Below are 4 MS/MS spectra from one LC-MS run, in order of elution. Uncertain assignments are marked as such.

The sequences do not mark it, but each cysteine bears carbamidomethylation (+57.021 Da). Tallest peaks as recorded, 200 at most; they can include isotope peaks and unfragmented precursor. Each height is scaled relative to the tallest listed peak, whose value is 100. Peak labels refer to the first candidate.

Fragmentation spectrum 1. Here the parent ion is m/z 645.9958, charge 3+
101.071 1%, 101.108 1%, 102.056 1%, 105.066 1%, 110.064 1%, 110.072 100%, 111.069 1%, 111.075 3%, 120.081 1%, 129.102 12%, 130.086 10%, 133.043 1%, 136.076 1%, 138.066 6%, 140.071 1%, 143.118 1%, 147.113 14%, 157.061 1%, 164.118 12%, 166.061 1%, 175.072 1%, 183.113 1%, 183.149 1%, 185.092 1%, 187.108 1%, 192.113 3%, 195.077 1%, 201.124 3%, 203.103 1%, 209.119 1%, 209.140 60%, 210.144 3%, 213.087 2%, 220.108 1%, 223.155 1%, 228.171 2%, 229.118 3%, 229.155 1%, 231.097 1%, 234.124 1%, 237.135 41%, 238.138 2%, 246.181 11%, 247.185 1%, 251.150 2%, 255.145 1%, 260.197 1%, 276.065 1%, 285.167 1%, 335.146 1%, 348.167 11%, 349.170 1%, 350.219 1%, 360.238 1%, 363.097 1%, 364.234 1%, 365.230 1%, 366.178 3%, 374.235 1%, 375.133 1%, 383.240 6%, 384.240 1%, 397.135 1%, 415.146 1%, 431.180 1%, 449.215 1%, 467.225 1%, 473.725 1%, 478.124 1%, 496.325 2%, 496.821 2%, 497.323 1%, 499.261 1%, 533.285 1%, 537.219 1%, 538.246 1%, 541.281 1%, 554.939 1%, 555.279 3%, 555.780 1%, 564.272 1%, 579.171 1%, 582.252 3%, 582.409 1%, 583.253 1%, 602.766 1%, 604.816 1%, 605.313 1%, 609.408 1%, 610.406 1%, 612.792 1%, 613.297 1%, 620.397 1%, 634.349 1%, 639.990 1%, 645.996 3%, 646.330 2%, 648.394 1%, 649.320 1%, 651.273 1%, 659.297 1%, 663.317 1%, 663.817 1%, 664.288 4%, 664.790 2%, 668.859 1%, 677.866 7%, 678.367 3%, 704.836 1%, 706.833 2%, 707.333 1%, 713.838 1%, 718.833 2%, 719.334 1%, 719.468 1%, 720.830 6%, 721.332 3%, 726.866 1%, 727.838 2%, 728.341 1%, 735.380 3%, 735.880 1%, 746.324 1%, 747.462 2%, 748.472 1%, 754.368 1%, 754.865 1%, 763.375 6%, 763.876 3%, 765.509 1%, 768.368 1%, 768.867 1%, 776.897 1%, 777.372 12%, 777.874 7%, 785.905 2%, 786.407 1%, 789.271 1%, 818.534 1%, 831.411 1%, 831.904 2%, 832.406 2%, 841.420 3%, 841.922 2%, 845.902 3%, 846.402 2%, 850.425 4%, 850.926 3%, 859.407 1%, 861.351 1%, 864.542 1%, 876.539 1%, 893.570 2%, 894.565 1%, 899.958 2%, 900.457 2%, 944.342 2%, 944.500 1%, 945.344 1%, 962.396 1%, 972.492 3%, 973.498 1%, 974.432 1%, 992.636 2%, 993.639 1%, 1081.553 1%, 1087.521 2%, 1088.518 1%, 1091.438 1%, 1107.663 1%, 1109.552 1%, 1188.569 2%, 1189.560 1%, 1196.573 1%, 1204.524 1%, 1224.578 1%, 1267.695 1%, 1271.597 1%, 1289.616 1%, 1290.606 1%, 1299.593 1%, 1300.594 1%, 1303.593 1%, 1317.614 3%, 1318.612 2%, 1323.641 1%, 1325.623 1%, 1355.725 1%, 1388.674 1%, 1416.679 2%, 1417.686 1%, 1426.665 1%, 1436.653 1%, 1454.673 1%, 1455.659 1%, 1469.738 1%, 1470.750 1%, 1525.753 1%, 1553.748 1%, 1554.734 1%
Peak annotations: 101.071: imm. Q, 101.108: imm. K, 102.056: imm. E, 110.064: b2-H2O^2+, 110.072: imm. H, 111.075: imm. H isotope, 129.102: y1-H2O, 130.086: y1-NH3, 133.043: imm. C(cam), 147.113: y1, 201.124: internal-VE-CO, 203.103: internal-ET-CO, 209.140: a2, 210.144: a2 isotope, 213.087: internal-ET-H2O, 223.155: internal-LH-CO, 228.171: y2-H2O, 229.118: internal-VE, 229.155: y2-NH3, 231.097: internal-ET, 237.135: b2, 238.138: b2 isotope, 246.181: y2, 247.185: y2 isotope, 251.150: internal-LH, 276.065: internal-CD, 285.167: internal-QR, 348.167: b3-H2O, 349.170: b3-H2O isotope, 350.219: internal-LHV, 363.097: internal-SCD, 364.234: internal-LLH, 365.230: y3-H2O, 366.178: b3, 375.133: internal-CDV, 383.240: y3, 384.240: y3 isotope, 449.215: b4-H2O, 467.225: b4, 496.325: y4, 496.821: y8^2+, 497.323: internal-VQRL, 499.261: internal-DVQR, 609.408: y5, 610.406: y5 isotope, 634.349: y10^2+, 639.990: p-NH3^3+, 651.273: b6-NH3, 668.859: y11-H2O^2+, 677.866: y11^2+, 678.367: y11^2+ isotope, 765.509: y6, 768.368: b13-NH3^2+, 768.867: b13-NH3^2+ isotope, 776.897: y13-NH3^2+, 841.420: y14-NH3^2+, 841.922: y14-NH3^2+ isotope, 876.539: y7-NH3, 893.570: y7, 992.636: y8, 993.639: y8 isotope, 1107.663: y9, 1267.695: y10
Interpretation: HVETNSCDVQRLLHVK at M+1 - strong
Mods: only the fixed ones | Backbone bonds with an ion: 14 of 15

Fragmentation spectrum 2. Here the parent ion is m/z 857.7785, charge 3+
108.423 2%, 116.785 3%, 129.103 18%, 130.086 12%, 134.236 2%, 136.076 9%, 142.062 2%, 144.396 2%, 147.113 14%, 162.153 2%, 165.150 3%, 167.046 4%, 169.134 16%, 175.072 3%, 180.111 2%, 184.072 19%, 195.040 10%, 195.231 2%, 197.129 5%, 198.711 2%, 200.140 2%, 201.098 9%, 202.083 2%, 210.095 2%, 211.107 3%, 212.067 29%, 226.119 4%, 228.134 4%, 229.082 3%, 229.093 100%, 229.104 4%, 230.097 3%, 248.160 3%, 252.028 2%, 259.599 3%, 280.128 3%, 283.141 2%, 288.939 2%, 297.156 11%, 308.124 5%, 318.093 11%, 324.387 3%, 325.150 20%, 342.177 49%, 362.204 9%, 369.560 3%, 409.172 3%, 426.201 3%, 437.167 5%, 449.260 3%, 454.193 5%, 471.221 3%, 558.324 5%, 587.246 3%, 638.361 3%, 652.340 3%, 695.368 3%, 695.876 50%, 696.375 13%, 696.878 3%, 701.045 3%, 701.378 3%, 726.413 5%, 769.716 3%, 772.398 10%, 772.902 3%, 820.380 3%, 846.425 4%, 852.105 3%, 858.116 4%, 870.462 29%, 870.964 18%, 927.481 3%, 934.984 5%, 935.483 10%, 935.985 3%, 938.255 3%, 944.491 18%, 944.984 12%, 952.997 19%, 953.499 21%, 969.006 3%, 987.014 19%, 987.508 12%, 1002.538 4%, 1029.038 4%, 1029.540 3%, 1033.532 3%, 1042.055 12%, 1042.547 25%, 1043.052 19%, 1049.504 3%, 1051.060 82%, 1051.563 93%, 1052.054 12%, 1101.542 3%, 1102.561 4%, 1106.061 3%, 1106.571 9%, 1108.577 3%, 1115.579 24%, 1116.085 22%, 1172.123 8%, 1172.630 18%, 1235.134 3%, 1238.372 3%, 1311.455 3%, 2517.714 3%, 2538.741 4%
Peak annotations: 129.103: y1-H2O, 130.086: y1-NH3, 147.113: y1, 169.134: internal-PV-CO, 197.129: internal-PV, 200.140: internal-NL-CO, 201.098: a2, 212.067: b2-NH3, 228.134: internal-NL, 229.093: b2, 230.097: b2 isotope, 248.160: y2, 325.150: b3-NH3, 342.177: b3, 362.204: y3, 454.193: b4-NH3, 471.221: b4, 638.361: internal-PVPSTR, 820.380: y8, 852.105: p-NH3^3+, 944.491: y17-NH3^2+, 952.997: y17^2+, 953.499: y17^2+ isotope, 1002.538: y18^2+, 1042.055: y19-H2O^2+, 1042.547: y19-NH3^2+, 1043.052: y19-NH3^2+ isotope, 1051.060: y19^2+, 1051.563: y19^2+ isotope, 1106.571: y20-H2O^2+, 1108.577: b10, 1115.579: y20^2+, 1116.085: y20^2+ isotope, 1172.123: y21^2+, 1172.630: y21^2+ isotope
Interpretation: NNLEPVPSTRLFQVRGTNADNTK - strong
Mods: none | Mass error: -2.5 ppm | Backbone bonds with an ion: 10 of 22

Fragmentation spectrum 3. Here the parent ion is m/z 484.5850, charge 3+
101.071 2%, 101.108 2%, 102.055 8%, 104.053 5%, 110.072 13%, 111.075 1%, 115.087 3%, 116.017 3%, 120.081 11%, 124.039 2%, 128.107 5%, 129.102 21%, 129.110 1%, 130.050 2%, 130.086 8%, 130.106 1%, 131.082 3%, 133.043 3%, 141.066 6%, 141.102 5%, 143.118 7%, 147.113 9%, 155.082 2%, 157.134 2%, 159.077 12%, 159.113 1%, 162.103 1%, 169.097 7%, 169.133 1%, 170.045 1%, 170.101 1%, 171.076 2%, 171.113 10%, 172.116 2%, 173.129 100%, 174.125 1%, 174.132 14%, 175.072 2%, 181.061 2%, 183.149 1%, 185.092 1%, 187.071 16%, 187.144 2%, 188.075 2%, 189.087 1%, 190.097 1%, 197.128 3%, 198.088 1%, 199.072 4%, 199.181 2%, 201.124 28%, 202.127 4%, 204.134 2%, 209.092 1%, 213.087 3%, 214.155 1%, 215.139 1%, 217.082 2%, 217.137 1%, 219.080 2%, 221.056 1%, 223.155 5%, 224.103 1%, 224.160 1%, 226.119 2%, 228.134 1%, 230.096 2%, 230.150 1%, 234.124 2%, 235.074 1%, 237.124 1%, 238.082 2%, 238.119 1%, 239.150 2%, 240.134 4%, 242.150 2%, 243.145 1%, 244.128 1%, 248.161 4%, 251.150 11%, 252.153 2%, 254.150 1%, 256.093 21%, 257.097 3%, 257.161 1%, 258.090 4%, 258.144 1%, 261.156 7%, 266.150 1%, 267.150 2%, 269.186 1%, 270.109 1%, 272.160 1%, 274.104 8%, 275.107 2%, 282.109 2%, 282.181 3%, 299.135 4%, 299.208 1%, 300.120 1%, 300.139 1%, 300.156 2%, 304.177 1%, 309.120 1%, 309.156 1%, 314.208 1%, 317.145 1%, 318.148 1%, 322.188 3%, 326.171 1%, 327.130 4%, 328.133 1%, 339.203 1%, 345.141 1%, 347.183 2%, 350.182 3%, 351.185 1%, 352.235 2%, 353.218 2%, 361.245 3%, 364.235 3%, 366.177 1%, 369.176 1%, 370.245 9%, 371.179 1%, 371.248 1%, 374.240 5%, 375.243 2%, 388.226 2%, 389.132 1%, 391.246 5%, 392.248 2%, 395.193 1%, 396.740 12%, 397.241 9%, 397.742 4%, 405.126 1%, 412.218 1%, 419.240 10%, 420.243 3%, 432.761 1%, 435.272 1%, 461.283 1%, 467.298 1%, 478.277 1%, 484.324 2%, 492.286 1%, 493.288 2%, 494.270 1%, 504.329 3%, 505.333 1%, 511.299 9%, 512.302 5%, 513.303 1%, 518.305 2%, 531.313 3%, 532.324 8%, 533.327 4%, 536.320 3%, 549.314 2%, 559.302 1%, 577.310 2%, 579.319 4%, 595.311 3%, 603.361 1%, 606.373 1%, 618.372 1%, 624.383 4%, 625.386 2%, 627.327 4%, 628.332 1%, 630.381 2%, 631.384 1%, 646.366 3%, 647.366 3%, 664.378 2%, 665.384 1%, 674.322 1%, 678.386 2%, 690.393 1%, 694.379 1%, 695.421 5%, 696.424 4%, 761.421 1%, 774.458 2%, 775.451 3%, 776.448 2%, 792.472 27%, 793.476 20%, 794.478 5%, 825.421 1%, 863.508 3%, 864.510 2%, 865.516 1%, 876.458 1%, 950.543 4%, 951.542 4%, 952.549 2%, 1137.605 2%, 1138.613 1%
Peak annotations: 101.071: imm. Q, 101.108: a1, 104.053: imm. M, 120.081: b2-H2O^2+, 129.102: y1-H2O, 130.086: y1-NH3, 133.043: imm. C(cam), 147.113: y1, 230.150: y2-H2O, 239.150: b2-H2O, 240.134: b2-NH3, 248.161: y2, 257.161: b2, 352.235: b3-H2O, 353.218: b3-NH3, 361.245: y3, 370.245: b3, 371.248: b3 isotope, 467.298: b4, 492.286: y4, 579.319: y5, 627.327: b5, 628.332: b5 isotope, 678.386: y6, 761.421: y7-CH4SO, 825.421: y7
Interpretation: KQIPCM(ox)VSMLTK - weak; KQIPCMVSM(ox)LTK - weak
These differ only in where the modification sits.
Probably co-isolated: SLLGESAPALHLNK, 3+, precursor 483.94. Ions: 201.124: b2, 261.156: y2, 314.208: b3, 374.240: y3, 511.299: y4, 624.383: y5, 695.421: y6, 792.472: y7, 863.508: y8, 950.543: y9

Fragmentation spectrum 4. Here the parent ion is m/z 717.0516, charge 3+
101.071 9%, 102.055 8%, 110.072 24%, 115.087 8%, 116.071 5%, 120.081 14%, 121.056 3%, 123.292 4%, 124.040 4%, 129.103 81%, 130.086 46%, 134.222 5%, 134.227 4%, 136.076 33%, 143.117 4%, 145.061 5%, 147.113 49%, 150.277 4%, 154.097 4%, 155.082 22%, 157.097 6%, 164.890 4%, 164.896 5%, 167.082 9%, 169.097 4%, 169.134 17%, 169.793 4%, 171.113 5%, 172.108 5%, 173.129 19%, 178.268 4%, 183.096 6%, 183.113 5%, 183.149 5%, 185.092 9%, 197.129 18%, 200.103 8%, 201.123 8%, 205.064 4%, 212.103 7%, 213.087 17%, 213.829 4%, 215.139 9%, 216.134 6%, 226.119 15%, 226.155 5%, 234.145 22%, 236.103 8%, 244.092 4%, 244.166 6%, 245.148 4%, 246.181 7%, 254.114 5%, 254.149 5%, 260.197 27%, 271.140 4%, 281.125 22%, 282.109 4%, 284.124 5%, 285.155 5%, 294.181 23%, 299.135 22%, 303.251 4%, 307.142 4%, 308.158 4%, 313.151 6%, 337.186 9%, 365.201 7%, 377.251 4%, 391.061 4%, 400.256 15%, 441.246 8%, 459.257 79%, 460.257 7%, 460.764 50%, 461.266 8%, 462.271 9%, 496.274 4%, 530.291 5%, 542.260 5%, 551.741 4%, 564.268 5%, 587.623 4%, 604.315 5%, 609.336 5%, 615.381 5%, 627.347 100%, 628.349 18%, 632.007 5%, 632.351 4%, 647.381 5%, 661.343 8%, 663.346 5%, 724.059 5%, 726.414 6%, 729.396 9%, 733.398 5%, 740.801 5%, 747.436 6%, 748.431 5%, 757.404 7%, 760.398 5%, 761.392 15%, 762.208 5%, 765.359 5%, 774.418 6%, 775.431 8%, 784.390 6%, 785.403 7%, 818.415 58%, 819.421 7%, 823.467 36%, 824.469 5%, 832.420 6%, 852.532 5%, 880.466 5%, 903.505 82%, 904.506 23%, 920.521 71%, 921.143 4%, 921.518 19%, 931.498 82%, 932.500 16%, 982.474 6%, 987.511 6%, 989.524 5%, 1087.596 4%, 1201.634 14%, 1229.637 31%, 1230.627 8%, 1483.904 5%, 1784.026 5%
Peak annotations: 101.071: imm. Q, 102.055: imm. E, 120.081: imm. F, 129.103: y1-H2O, 130.086: y1-NH3, 143.117: internal-LG-CO, 147.113: y1, 157.097: internal-PS-CO, 167.082: internal-PS-H2O, 169.097: internal-PA, 169.134: internal-PV-CO, 171.113: internal-LG, 173.129: internal-SL-CO, 183.113: internal-SL-H2O, 185.092: internal-PS, 197.129: internal-PV, 201.123: internal-SL, 212.103: internal-NP, 216.134: y2-H2O, 226.119: internal-PQ, 234.145: y2, 244.092: internal-GEG, 281.125: internal-PSN-H2O, 294.181: internal-PPV, 299.135: internal-PSN, 313.151: internal-PQS, 441.246: y4-H2O, 459.257: y4, 460.257: y4 isotope, 460.764: y9^2+, 461.266: y9^2+ isotope, 462.271: internal-PPVPA, 530.291: y5, 609.336: y6-H2O, 627.347: y6, 628.349: y6 isotope, 632.351: b6, 726.414: y7, 733.398: a7, 761.392: b7, 818.415: b8, 819.421: b8 isotope, 823.467: y8, 824.469: y8 isotope, 903.505: a9, 904.506: a9 isotope, 920.521: y9, 921.518: y9 isotope, 931.498: b9, 932.500: b9 isotope, 1201.634: a12, 1229.637: b12
Interpretation: AFRSLGEGLPSNPPVPAPQSK - very strong
Mods: none | Mass error: +0.1 ppm | Backbone bonds with an ion: 12 of 20

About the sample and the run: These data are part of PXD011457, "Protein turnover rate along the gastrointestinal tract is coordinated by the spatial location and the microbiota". Sample species: Mus musculus. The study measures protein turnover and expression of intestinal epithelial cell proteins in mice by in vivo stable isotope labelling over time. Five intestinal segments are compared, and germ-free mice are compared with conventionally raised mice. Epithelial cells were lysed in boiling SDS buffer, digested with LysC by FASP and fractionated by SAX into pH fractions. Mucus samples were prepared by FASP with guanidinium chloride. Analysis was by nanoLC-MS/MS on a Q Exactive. The sample: fraction: SAX fraction pH 11. Fragmentation method: HCD.